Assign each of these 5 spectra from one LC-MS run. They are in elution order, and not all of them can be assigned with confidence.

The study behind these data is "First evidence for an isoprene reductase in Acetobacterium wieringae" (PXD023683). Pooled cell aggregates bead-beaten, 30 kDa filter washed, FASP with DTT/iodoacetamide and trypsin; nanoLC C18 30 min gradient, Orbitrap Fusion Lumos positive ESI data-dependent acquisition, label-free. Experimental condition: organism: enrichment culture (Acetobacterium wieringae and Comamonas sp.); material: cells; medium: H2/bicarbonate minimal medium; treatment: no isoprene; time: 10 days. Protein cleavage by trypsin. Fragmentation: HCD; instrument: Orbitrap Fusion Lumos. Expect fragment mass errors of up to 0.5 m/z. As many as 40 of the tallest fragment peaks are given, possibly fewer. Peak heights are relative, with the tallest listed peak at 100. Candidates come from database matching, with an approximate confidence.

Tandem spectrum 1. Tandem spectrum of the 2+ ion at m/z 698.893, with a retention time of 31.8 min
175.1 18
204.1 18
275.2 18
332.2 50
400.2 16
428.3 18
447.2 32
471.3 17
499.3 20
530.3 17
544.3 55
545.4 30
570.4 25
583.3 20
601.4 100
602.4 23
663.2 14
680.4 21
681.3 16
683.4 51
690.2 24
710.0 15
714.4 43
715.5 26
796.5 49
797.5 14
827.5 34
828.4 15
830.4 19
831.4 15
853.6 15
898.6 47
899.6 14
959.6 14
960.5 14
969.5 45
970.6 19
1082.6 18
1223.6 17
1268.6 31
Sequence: KGELAALIGPN(deam)GAGK (prob. 99%)
Annotation: 204.1 = y2, 275.2 = y3, 332.2 = y4, 447.2 = y5, 544.3 = y6, 601.4 = y7, 714.4 = y8, 827.5 = y9, 898.6 = y10, 969.5 = y11, 1082.6 = y12, 1268.6 = y14, 428.3 = b4, 499.3 = b5, 570.4 = b6, 683.4 = b7, 796.5 = b8, 853.6 = b9, 583.3 = y7-H2O, 400.2 = a4, 471.3 = a5, 690.2 = p-H2O^2+, 602.4 = y7 isotope, 715.5 = y8 isotope, 797.5 = b8 isotope, 828.4 = y9 isotope, 899.6 = y10 isotope, 970.6 = y11 isotope

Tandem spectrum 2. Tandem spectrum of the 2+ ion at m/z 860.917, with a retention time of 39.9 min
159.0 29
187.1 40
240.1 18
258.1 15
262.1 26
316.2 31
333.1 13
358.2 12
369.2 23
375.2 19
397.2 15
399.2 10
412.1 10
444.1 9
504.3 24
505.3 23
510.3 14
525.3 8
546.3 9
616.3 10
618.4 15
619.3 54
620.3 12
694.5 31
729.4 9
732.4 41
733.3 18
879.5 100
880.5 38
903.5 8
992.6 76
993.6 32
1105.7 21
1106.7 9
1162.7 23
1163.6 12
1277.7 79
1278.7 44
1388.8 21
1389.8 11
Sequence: DAEQN(deam)GIIFIDEIDK (prob. 95%)
Annotation: 262.1 = y2, 375.2 = y3, 504.3 = y4, 619.3 = y5, 732.4 = y6, 879.5 = y7, 992.6 = y8, 1105.7 = y9, 1162.7 = y10, 1277.7 = y11, 187.1 = b2, 316.2 = b3, 444.1 = b4, 616.3 = b6, 729.4 = b7, 358.2 = y3-NH3, 1388.8 = y12-NH3, 694.5 = y12-H2O^2+, 159.0 = a2, 620.3 = y5 isotope, 733.3 = y6 isotope, 880.5 = y7 isotope, 993.6 = y8 isotope, 1106.7 = y9 isotope, 1163.6 = y10 isotope, 1278.7 = y11 isotope, 1389.8 = y12-NH3 isotope

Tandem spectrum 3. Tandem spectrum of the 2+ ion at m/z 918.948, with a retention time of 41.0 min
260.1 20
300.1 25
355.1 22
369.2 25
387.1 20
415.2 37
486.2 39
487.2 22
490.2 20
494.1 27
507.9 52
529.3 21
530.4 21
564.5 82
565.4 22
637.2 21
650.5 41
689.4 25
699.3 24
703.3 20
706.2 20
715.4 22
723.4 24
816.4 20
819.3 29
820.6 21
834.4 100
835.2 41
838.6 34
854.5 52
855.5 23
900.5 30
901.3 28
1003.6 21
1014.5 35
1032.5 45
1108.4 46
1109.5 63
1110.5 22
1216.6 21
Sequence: MPSAVGYQPTLATEMGAL (prob. 90%)
Annotation: 260.1 = y3, 1003.6 = y10, 387.1 = b4, 486.2 = b5, 706.2 = b7, 834.4 = b8, 1032.5 = b10, 1216.6 = b12, 369.2 = b4-H2O, 816.4 = b8-H2O, 1014.5 = b10-H2O, 835.2 = b8 isotope

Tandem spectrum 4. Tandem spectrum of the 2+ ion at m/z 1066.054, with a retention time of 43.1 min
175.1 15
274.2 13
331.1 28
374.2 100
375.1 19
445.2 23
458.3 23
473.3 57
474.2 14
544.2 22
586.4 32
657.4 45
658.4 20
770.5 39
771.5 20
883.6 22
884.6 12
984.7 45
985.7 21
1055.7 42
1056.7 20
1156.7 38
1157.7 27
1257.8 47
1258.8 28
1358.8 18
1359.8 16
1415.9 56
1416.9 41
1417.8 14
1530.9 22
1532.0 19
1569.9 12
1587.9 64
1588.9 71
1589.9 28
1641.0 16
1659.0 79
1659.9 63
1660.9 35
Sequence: (carb)-TNDVAGDGTTTATLLAQAIVR (prob. 80%)
Annotation: 175.1 = y1, 274.2 = y2, 458.3 = y4, 586.4 = y5, 657.4 = y6, 770.5 = y7, 883.6 = y8, 984.7 = y9, 1055.7 = y10, 1156.7 = y11, 1257.8 = y12, 1358.8 = y13, 1415.9 = y14, 1530.9 = y15, 1587.9 = y16, 1659.0 = y17, 374.2 = b3, 473.3 = b4, 544.2 = b5, 1569.9 = y16-H2O, 1641.0 = y17-H2O, 445.2 = a4, 375.1 = b3 isotope, 474.2 = b4 isotope, 658.4 = y6 isotope, 771.5 = y7 isotope, 884.6 = y8 isotope, 985.7 = y9 isotope, 1056.7 = y10 isotope, 1157.7 = y11 isotope, 1258.8 = y12 isotope, 1359.8 = y13 isotope, 1416.9 = y14 isotope, 1532.0 = y15 isotope, 1588.9 = y16 isotope, 1659.9 = y17 isotope

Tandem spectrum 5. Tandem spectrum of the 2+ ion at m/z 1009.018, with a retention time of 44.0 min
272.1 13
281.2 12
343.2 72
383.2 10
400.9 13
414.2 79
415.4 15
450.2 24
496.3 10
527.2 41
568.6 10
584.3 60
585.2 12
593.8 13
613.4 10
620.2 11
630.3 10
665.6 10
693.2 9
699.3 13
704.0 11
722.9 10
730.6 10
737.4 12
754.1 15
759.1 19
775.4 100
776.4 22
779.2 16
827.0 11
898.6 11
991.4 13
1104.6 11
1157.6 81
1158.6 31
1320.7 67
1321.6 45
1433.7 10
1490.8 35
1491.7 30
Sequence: (carb)-DIAALGIYPAVDPLDSTSR (prob. 90%)
Annotation: 450.2 = y4, 775.4 = y7, 1157.6 = y11, 1320.7 = y12, 1433.7 = y13, 1490.8 = y14, 272.1 = b2, 343.2 = b3, 414.2 = b4, 527.2 = b5, 584.3 = b6, 585.2 = b6 isotope, 776.4 = y7 isotope, 1158.6 = y11 isotope, 1321.6 = y12 isotope, 1491.7 = y14 isotope